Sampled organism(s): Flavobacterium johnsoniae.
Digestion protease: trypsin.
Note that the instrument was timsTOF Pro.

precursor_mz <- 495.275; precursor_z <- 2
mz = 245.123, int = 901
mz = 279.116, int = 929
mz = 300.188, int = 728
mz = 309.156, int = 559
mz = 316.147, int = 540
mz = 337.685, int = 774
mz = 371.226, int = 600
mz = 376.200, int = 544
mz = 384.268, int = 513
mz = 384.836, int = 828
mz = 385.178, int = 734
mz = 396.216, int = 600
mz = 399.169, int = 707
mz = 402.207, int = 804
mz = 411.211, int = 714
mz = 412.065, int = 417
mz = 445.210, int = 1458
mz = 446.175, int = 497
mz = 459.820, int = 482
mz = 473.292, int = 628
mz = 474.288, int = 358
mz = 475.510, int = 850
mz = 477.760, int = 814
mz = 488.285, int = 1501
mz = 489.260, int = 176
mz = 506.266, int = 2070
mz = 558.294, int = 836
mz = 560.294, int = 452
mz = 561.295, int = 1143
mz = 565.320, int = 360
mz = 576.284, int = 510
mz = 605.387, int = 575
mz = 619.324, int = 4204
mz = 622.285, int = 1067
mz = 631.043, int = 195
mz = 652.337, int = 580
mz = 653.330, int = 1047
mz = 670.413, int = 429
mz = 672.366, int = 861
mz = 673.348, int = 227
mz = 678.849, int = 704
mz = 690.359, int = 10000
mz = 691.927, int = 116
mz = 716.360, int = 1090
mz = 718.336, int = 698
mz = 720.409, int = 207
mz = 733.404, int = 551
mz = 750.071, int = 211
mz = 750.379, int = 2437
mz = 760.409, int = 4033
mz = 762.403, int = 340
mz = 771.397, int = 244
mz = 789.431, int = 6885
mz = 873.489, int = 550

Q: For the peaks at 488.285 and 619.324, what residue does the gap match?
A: Difference 131.039, in line with methionine (M) (residue mass 131.040).

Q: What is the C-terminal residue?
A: R, arginine.

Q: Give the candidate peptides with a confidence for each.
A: SIVAMLEAR
ID confidence: 99%

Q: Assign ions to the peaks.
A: y4 488.285, y5 619.324, y6 690.359, y7 789.431, b3 300.188, b4 371.226, int(AMLE) 445.210
Apparently also in the isolation window: DISLAAWGR/2 at m/z 494.76, with y4 489.260, y5 560.294, y7 760.409, y8 873.489